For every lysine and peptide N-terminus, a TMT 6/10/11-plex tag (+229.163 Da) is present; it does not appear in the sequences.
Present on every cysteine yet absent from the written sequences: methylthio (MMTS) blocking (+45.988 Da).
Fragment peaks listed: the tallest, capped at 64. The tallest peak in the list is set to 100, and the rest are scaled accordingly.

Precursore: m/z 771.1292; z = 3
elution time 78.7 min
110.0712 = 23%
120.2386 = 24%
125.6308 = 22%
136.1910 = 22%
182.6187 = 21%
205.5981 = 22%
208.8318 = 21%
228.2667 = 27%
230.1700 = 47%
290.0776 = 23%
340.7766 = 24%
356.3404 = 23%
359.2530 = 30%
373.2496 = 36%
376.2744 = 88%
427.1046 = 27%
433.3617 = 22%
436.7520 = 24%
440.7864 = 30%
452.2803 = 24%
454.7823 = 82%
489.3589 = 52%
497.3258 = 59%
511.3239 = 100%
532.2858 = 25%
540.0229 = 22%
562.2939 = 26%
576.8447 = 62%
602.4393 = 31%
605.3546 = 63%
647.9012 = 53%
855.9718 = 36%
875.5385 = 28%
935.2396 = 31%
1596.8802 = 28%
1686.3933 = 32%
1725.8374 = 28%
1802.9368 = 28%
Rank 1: KSAYLMGLNSADLLK
Match confidence: 99%
Close rivals: none in contention
Molecular formula: C96[13C]12H182N21[15N]3O28S | Theoretical neutral mass: 2310.3590 Da | Matched intensity: 43% | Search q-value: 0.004 | Observed mass: 2310.366 Da | Cleavage: one end was not made by the enzyme | Residues whose order the peaks leave open: K1-A3, L8-N9, S10-D12
Peak identities: 230.1700 intact tag, 373.2496 b3++, 376.2744 y1+, 454.7823 b4++, 489.3589 y2+, 511.3239 b5++, 576.8447 b6++, 602.4393 y3+, 605.3546 b7++, 875.5385 y6+

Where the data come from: Organism of origin: Oryctolagus cuniculus. The sample: strain: New Zealand White; material: left ventricular myocardium; tmt channels: daunorubicin-treated and saline control, 3 animals each. Digestion protease: trypsin. Mass spectrometer: Q Exactive. Fragmentation method: HCD.